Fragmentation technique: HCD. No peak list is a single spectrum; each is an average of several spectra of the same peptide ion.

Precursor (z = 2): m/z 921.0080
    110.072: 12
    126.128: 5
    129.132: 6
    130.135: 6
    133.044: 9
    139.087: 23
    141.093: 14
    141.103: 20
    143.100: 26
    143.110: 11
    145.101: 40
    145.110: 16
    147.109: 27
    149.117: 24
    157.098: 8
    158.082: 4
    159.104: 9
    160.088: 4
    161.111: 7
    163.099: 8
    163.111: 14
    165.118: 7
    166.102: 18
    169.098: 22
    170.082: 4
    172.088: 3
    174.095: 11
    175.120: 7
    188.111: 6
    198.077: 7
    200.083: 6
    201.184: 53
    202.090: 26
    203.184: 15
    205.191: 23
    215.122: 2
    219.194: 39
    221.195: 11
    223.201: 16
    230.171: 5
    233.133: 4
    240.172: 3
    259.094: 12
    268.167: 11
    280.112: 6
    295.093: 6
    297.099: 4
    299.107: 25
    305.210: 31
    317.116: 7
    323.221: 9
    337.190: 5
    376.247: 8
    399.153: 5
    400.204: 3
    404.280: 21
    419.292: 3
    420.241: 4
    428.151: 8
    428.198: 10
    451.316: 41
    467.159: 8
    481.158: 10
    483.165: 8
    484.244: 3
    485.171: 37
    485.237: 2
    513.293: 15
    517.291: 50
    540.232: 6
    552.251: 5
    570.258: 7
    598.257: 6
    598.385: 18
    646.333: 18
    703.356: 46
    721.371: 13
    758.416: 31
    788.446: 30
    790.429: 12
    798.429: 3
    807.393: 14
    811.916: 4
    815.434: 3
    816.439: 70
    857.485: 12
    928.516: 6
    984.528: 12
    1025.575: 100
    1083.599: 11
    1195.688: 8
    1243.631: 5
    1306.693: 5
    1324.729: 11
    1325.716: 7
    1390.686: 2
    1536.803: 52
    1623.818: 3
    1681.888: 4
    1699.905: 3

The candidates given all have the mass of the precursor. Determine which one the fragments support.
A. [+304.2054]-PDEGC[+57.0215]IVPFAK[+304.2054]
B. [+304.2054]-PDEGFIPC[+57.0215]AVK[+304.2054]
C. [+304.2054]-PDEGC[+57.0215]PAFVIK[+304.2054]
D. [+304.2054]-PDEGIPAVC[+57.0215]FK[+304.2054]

Candidate D: [+304.2054]-PDEGIPAVC[+57.0215]FK[+304.2054].

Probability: 99%
Assigned peaks: 1025.575 y6, 816.439 b5, 517.291 b2, 703.356 b4, 451.316 y1, 758.416 y3, 305.210 tag ion, 788.446 a5, 598.385 y2, 646.333 b3, 513.293 y6^2, 984.528 b7, 857.485 y4, 1324.729 y9, 268.167 internal-GIP, 1083.599 b8, 428.198 internal-PAVC[+57.0215], 133.044 imm(C(cam)), 1195.688 y8, 1325.716 y9 isotope, 928.516 y5, 1243.631 b9, 798.429 b5-H2O, 1390.686 b10